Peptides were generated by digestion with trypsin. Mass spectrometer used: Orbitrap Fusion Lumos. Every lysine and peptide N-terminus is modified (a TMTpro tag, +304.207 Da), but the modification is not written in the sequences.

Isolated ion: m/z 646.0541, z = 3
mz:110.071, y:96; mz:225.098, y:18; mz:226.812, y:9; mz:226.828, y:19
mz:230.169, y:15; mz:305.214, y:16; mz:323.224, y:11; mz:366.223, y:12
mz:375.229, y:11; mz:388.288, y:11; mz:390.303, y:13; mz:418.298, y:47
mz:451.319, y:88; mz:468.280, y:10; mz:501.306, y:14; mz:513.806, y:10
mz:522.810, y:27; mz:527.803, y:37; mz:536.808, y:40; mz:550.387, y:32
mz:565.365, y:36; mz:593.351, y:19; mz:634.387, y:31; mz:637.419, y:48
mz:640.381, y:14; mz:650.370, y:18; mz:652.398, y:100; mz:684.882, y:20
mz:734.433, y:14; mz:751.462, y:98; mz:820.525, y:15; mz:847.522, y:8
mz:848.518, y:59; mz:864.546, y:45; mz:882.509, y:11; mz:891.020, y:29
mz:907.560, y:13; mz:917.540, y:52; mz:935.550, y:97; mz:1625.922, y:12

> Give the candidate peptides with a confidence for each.
IFSPVSHLNSVK
Reliability: confident, 99%

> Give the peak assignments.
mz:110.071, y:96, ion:immonium H; mz:225.098, y:18, ion:int. SH; mz:226.812, y:9, ion:?; mz:226.828, y:19, ion:?
mz:230.169, y:15, ion:?; mz:305.214, y:16, ion:whole tag; mz:323.224, y:11, ion:?; mz:366.223, y:12, ion:?
mz:375.229, y:11, ion:?; mz:388.288, y:11, ion:?; mz:390.303, y:13, ion:a1; mz:418.298, y:47, ion:b1
mz:451.319, y:88, ion:y1; mz:468.280, y:10, ion:?; mz:501.306, y:14, ion:y6 2+; mz:513.806, y:10, ion:?
mz:522.810, y:27, ion:?; mz:527.803, y:37, ion:b7-H2O 2+; mz:536.808, y:40, ion:b7 2+; mz:550.387, y:32, ion:y2
mz:565.365, y:36, ion:b2; mz:593.351, y:19, ion:b8 2+; mz:634.387, y:31, ion:b3-H2O; mz:637.419, y:48, ion:y3
mz:640.381, y:14, ion:prec-NH3 3+; mz:650.370, y:18, ion:b9 2+; mz:652.398, y:100, ion:b3; mz:684.882, y:20, ion:b10-H2O 2+
mz:734.433, y:14, ion:y4-NH3; mz:751.462, y:98, ion:y4; mz:820.525, y:15, ion:a5; mz:847.522, y:8, ion:y5-NH3
mz:848.518, y:59, ion:b5; mz:864.546, y:45, ion:y5; mz:882.509, y:11, ion:?; mz:891.020, y:29, ion:?
mz:907.560, y:13, ion:a6; mz:917.540, y:52, ion:b6-H2O; mz:935.550, y:97, ion:b6; mz:1625.922, y:12, ion:?

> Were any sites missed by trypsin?
The peptide contains none.

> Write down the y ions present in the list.
y1, y2, y3, y4, y5 and y6.